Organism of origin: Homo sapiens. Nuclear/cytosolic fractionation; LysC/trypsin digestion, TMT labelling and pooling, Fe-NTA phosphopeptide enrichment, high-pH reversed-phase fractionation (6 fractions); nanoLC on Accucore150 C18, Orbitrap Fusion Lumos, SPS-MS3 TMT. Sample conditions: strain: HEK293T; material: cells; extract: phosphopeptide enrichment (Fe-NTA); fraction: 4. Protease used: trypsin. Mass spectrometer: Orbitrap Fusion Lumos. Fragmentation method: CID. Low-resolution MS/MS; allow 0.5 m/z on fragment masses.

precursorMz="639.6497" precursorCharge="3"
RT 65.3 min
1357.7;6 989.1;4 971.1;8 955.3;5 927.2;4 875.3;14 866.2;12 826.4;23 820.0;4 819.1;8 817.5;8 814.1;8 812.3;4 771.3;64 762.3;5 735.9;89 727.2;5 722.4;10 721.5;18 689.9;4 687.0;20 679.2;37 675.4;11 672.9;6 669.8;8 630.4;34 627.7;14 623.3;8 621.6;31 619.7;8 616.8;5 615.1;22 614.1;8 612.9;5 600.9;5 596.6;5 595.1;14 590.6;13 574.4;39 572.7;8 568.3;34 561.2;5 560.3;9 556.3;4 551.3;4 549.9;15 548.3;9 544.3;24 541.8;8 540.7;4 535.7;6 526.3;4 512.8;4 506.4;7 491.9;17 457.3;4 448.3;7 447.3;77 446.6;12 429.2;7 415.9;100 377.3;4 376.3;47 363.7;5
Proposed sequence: (tmt)-DAQPS(ph)FSAEDIAK(tmt)
Match probability: 65%
Could also be: (tmt)-DAQPSFS(ph)AEDIAK(tmt), 35%
From protein: DNA replication licensing factor MCM3 (MCM3, P25205)
Residues: 271-283
Protein's organism: Homo sapiens
Precursor neutral mass: 1915.927 Da
Peak annotations under the best match: 735.9 [b11²⁺], 447.3 [y2], 771.3 [b12²⁺], 376.3 [y1], 679.2 [b10²⁺], 630.4 [b10-H3PO4²⁺], 621.6 [b9²⁺], 544.3 [b3], 687.0 [b11-H3PO4²⁺], 675.4 [y4], 548.3 [b8-H2O²⁺], 560.3 [y3], 572.7 [b9-H3PO4²⁺], 623.3 [b4-H2O], 448.3 [y2 M+1], 762.3 [b12-H2O²⁺], 612.9 [b9-H2O²⁺], 955.3 [b6], 377.3 [y1 M+1], 512.8 [b7-H2O²⁺], 526.3 [b3-H2O]